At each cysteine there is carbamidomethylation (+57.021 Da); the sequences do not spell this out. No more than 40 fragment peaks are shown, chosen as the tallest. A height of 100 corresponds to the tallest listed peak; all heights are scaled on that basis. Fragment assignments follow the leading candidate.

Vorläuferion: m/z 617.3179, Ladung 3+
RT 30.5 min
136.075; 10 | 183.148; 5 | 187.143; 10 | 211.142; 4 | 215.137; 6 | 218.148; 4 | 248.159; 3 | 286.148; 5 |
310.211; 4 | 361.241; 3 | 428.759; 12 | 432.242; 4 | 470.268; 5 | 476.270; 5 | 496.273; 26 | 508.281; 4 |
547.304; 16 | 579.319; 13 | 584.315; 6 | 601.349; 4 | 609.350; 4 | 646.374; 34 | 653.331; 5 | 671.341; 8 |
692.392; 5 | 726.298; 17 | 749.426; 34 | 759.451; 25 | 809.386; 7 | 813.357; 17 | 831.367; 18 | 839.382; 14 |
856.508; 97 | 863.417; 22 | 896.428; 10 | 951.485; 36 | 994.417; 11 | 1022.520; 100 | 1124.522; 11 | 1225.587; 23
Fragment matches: 136.08: immonium Y; 248.16: y2; 310.21: PLV internal; 361.24: y3; 428.76: y8^2; 470.27: b5; 476.27: y4; 496.27: PLVAD internal; 547.30: y5; 584.32: b7; 646.37: y6; 653.33: y12-H2O^2; 759.45: y7; 813.36: b9-H2O; 831.37: b9; 856.51: y8
Peptide call: NKGGLGGCSYPLVADITK, 0.98
Error: -4.6 ppm
Explained intensity: 44%
Cleavages seen: 10 of 17
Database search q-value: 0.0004
Measured neutral mass: 1848.932 Da
Residues the ladder does not order: N1-L5, C8-S9, T17-K18

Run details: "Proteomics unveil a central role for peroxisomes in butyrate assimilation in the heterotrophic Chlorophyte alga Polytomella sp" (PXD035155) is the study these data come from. The sample was taken from Polytomella sp. SAG 198.80. The sample: strain: SAG 198.80; material: cells; medium: HAP medium with acetate (1 gC/L); time: exponential growth phase. Proteolysis was carried out with trypsin. Acquisition was done on Q Exactive HF.